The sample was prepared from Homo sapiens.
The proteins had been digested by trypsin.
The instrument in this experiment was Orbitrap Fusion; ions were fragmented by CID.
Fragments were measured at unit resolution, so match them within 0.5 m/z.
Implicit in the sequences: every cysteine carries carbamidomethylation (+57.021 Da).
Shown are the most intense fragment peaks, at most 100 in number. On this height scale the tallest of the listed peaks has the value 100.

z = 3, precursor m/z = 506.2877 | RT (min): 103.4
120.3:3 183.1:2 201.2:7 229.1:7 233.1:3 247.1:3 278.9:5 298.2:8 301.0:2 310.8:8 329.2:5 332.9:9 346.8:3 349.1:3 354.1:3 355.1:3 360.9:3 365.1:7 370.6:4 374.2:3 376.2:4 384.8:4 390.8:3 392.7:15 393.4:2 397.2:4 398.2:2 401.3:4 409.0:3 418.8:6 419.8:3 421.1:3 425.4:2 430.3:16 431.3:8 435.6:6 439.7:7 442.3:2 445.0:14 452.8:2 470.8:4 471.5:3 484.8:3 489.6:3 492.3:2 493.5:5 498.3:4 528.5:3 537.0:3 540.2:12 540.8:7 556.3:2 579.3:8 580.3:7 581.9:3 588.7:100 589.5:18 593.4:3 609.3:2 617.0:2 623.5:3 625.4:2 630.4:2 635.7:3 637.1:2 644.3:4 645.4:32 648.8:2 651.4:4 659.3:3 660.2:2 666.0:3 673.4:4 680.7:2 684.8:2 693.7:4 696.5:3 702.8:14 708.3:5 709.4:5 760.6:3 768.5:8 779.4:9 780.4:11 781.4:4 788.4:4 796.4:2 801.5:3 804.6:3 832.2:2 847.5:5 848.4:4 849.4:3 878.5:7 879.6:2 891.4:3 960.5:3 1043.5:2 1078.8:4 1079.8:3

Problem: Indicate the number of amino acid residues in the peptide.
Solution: The peptide has 14 residues.

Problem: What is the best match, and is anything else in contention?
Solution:
1. LDLPSLVAEHLPGR 99%

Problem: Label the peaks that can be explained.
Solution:
- b2, 229.1
- y3, 329.2
- y11^3, 392.7
- y12^3, 430.3
- y4, 442.3
- y10^2, 540.2
- y5, 579.3
- y11^2, 588.7
- y12^2, 645.4
- y13^2, 702.8
- y6, 708.3
- y7, 779.4
- y8, 878.5
- y8+i, 879.6